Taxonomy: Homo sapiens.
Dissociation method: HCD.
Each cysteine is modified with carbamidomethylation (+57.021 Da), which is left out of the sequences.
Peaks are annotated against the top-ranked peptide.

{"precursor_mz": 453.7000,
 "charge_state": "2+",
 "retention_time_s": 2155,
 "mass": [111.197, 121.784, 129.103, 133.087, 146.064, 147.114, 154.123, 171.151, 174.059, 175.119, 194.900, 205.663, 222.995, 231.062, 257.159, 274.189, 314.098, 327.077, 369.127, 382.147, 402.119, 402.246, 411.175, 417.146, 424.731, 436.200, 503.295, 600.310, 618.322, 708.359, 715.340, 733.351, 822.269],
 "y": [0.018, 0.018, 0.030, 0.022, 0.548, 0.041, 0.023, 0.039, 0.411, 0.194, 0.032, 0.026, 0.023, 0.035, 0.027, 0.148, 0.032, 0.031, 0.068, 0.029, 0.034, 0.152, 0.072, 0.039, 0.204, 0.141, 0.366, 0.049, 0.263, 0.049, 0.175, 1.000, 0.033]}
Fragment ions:
y1 175.119
y2 274.189
y3 402.246
y4 503.295
y5 618.322
y6 733.351
b1 174.059
y2-NH3 257.159
y5-H2O 600.310
y6-H2O 715.340
a1 146.064
internal DD 231.062
Proposed sequence: [Acetyl]-MDDTQVR
Reliability: 90%
Also possible: none close
Share of listed intensity explained: 77%
Bonds covered: 6 of 6
Protein's organism: Homo sapiens